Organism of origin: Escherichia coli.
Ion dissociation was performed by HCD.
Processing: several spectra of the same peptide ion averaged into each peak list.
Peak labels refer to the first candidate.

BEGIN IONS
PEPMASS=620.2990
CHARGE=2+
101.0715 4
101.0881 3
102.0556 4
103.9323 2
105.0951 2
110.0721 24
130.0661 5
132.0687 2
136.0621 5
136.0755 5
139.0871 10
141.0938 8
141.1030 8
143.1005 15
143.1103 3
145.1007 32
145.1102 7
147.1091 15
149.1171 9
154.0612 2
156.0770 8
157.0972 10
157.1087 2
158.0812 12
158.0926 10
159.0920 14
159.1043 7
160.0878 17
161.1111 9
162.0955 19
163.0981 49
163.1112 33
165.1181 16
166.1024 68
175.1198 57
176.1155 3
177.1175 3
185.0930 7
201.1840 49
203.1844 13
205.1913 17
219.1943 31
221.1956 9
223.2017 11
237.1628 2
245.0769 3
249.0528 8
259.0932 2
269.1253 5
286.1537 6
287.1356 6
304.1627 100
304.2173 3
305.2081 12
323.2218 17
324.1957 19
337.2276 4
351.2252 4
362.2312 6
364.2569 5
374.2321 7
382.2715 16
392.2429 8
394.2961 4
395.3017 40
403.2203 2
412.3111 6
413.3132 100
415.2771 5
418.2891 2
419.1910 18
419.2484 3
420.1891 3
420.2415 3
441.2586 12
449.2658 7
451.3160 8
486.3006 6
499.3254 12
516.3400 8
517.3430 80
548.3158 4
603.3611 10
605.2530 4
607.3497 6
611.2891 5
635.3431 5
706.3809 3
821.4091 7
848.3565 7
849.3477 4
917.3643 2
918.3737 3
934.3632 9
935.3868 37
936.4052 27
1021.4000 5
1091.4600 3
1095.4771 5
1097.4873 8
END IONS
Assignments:
175.1198 → y1
304.1627 → y2
419.1910 → y3
605.2530 → y5
848.3565 → y7
392.2429 → b1
449.2658 → b2
635.3431 → b3
706.3809 → b4
821.4091 → b5
157.1087 → y1-18
158.0926 → y1-17
286.1537 → y2-18
287.1356 → y2-17
259.0932 → y4-17^2+
364.2569 → a1
607.3497 → a3
611.2891 → precursor-18^2+
102.0556 → Imm-E
159.0920 → Imm-W
305.2081 → cleaved tag
420.1891 → y3 13C
849.3477 → y7 13C
Leading candidate: [iTRAQ8plex]-SGWADDER
Confidence: 99%
Competing matches: none in contention
PTMs: an iTRAQ 8-plex tag on the N-terminus
Formula: C45[13C]7H78N15[15N]O19
Protein match: GTPase Era (era, P06616)
Location: 283-290
Order not shown by the fragments: none